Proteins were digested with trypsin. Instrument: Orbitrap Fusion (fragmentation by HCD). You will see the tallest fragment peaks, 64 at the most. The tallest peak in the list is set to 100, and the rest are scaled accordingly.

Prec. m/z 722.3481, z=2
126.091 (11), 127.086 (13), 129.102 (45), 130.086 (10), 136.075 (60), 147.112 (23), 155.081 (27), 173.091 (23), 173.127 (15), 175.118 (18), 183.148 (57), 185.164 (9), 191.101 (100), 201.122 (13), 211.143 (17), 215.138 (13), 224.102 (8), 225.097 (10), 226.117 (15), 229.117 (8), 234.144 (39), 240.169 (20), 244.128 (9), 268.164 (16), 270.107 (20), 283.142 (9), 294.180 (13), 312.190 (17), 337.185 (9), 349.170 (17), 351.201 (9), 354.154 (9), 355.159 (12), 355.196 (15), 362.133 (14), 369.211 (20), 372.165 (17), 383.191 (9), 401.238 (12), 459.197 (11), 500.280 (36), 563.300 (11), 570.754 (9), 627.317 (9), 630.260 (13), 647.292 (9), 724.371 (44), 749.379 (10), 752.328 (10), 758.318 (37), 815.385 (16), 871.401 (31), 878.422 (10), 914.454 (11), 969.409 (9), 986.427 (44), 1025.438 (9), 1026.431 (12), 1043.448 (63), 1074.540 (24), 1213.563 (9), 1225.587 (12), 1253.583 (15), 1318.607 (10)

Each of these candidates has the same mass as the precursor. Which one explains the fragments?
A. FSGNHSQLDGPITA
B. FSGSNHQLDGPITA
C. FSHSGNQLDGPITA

The answer is C. In terms of matched b and y ions, the counts are 9 for A, 9 for B and 11 for C.

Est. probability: 99%
Explained peaks:
- y2+, 191.10
- y4+, 401.24
- b3+, 372.17
- b4+, 459.20
- b6+, 630.26
- b7+, 758.32
- b8+, 871.40
- b9+, 986.43
- b10+, 1043.45
- b11++, 570.75
- b12+, 1253.58
- y2-H2O+, 173.09
- b3-H2O+, 354.15
- b9-NH3+, 969.41
- b10-H2O+, 1025.44
- b10-NH3+, 1026.43
- a12+, 1225.59
- GPI internal, 268.16
- DGP internal, 270.11
- PIT-H2O internal, 294.18
- PIT internal, 312.19
- GPIT internal, 369.21
- LDGP internal, 383.19